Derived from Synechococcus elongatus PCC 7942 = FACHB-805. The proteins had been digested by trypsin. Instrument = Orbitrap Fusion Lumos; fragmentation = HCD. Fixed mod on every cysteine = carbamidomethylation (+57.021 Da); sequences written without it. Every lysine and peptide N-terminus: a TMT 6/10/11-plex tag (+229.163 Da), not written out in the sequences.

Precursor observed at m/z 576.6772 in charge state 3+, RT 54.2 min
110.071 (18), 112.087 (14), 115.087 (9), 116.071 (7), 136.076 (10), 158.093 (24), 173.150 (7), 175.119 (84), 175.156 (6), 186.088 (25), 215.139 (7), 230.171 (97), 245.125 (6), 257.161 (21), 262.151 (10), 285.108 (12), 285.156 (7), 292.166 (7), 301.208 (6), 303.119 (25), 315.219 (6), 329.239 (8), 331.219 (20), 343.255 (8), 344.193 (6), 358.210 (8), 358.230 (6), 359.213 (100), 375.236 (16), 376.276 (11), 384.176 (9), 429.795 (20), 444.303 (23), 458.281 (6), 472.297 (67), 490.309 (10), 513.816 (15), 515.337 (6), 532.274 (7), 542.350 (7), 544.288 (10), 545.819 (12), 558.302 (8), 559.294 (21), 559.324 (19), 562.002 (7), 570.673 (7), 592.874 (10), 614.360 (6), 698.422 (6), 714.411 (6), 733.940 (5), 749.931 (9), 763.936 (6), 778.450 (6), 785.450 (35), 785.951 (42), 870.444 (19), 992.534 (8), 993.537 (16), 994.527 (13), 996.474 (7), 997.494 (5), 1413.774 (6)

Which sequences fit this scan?
ATVKPQTPNASR, 99%

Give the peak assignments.
112.087 -> imm. R-NH3; 158.093 -> y1-NH3; 175.119 -> y1; 230.171 -> cleaved tag; 245.125 -> y2-NH3; 262.151 -> y2; 301.208 -> b1; 429.795 -> b4(2+); 542.350 -> b6(2+); 544.288 -> y5; 570.673 -> p-H2O(3+); 592.874 -> b7(2+); 614.360 -> y9(2+); 698.422 -> b9(2+); 714.411 -> y11(2+); 733.940 -> b10(2+); 870.444 -> y8